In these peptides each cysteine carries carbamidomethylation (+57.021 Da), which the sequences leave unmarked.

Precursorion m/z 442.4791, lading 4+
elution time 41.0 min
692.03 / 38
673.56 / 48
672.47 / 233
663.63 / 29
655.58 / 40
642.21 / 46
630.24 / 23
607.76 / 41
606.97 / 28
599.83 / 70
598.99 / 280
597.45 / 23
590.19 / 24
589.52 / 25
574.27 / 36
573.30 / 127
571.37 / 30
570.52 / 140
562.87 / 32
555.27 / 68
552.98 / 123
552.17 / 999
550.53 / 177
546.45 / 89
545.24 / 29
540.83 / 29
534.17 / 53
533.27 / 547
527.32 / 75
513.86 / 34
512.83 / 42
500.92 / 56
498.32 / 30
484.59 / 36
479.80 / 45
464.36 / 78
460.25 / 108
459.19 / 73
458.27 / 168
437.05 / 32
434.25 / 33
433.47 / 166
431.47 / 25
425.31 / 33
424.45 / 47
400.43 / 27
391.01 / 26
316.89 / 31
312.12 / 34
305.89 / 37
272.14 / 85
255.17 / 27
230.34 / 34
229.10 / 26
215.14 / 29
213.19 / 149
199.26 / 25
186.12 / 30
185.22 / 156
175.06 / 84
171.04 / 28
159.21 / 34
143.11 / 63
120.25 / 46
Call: LGPREDVVRDGDWPR [99%]
Monoisotopic mass: 1765.8860 Da
Matched intensity: 56%
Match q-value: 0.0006
Protein: Crp/Fnr family transcriptional regulator (BK022_05920, A0A1S1P8P8)
Protein positions: 33-47
Protein's organism: Methylorubrum extorquens
Measured neutral mass: 1765.887 Da
Ion assignments: [(175.06, "y1"), (272.14, "y2"), (458.27, "y3"), (573.30, "y4"), (630.24, "y5"), (550.53, "y9++"), (672.47, "y11++"), (533.27, "y13+++"), (552.17, "y14+++"), (171.04, "b2"), (433.47, "b8++"), (598.99, "y10-H2O++"), (143.11, "a2"), (159.21, "W immonium"), (574.27, "y4 iso1")]

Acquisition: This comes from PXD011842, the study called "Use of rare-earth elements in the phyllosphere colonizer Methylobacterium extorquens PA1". Sample origin: Methylorubrum extorquens PA1. Sample conditions: strain: PA1; material: bacterial cells; setting: in planta (Arabidopsis thaliana phyllosphere). For digestion, trypsin was used. Measured on Orbitrap Fusion (HCD). Fragment tolerance: 0.5 m/z.